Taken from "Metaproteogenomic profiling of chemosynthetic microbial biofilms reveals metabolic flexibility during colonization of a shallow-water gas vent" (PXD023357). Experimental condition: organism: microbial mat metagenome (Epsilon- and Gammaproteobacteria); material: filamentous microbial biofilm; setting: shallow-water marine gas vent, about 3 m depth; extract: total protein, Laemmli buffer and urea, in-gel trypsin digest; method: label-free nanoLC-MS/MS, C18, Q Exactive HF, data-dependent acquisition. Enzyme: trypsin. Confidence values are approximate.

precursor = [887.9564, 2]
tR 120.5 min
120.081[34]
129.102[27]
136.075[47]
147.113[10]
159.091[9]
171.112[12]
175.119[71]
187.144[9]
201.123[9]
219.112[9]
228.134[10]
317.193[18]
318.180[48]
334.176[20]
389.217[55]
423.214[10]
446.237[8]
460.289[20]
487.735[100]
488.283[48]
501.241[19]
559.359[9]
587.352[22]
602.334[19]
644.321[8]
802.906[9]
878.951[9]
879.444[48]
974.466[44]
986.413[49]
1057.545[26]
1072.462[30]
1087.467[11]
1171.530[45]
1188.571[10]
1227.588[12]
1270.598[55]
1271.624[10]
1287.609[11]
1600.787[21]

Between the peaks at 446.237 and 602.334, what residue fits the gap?
The difference is 156.097, which corresponds to arginine (R), residue mass 156.101.

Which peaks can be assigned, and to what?
175.119 y1, 317.193 y3, 446.237 y4, 602.334 y5, 974.466 y8, 487.735 y8++, 1188.571 y10, 1287.609 y11, 644.321 y11++, 802.906 y14++, 171.112 b2, 318.180 b3, 389.217 b4, 488.283 b5, 587.352 b6, 1600.787 b15, 1072.462 y9-NH3, 1171.530 y10-NH3, 1270.598 y11-NH3, 460.289 a5, 559.359 a6, 878.951 parent-H2O++, 879.444 parent-NH3++, 219.112 internal FA, 120.081 imm F

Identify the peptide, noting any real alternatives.
GLFAVVVDENEREAAR - 99%

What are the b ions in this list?
b2, b3, b4, b5, b6 and b15.

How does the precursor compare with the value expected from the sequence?
The calculated m/z comes out at 887.9578, for an error of -1.5 ppm.